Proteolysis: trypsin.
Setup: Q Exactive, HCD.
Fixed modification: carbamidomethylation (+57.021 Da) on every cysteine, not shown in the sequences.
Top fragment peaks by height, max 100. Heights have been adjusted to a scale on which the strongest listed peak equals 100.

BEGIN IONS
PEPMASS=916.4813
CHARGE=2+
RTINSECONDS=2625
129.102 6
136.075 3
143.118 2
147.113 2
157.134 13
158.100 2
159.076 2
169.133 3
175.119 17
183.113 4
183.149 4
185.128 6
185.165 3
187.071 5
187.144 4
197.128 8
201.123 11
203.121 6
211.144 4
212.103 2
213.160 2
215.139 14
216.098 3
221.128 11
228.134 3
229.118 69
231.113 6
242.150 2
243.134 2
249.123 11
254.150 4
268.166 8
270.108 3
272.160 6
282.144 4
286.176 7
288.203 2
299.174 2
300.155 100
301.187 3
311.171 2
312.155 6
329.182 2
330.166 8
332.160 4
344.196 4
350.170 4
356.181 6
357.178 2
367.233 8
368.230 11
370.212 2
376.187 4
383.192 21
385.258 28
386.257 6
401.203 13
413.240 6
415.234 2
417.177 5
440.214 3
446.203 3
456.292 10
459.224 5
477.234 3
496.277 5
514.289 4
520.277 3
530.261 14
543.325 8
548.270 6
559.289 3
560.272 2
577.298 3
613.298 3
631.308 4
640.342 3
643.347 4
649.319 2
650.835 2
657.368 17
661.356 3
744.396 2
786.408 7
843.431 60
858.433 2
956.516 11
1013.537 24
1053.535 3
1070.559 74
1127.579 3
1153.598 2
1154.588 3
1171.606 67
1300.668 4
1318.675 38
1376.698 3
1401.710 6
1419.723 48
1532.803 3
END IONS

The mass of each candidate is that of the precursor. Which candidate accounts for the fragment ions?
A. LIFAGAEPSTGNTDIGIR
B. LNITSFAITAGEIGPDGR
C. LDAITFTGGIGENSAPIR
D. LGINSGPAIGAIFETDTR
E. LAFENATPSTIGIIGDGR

Choice C (LDAITFTGGIGENSAPIR).

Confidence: 99%
Identified fragments: 175.119 (y1), 288.203 (y2), 385.258 (y3), 456.292 (y4), 543.325 (y5), 657.368 (y6), 786.408 (y7), 843.431 (y8), 956.516 (y9), 1013.537 (y10), 1070.559 (y11), 1171.606 (y12), 1318.675 (y13), 1419.723 (y14), 1532.803 (y15), 229.118 (b2), 300.155 (b3), 413.240 (b4), 514.289 (b5), 661.356 (b6), 368.230 (y3-NH3), 640.342 (y6-NH3), 1053.535 (y11-NH3), 1153.598 (y12-H2O), 1154.588 (y12-NH3), 577.298 (y12-H2O++), 1300.668 (y13-H2O), 650.835 (y13-H2O++), 1401.710 (y14-H2O), 282.144 (b3-H2O), 496.277 (b5-H2O), 643.347 (b6-H2O), 744.396 (b7-H2O), 858.433 (b9-H2O), 201.123 (a2), 272.160 (a3), 157.134 (int(AI-CO)), 159.076 (int(TG)), 183.149 (int(PI-CO)), 185.128 (int(AI)), 187.071 (int(DA)), 187.144 (int(IT-CO)), 197.128 (int(IT-H2O)), 211.144 (int(PI)), 215.139 (int(IT)), 216.098 (int(TGG)), 221.128 (int(TF-CO)), 228.134 (int(GGI)), 231.113 (int(TF-H2O)), 249.123 (int(TF)), 268.166 (int(AIT-H2O)), 286.176 (int(AIT)), 329.182 (int(TGGI)), 332.160 (int(TFT-H2O)), 350.170 (int(TFT)), 357.178 (int(GIGE)), 401.203 (int(DAIT))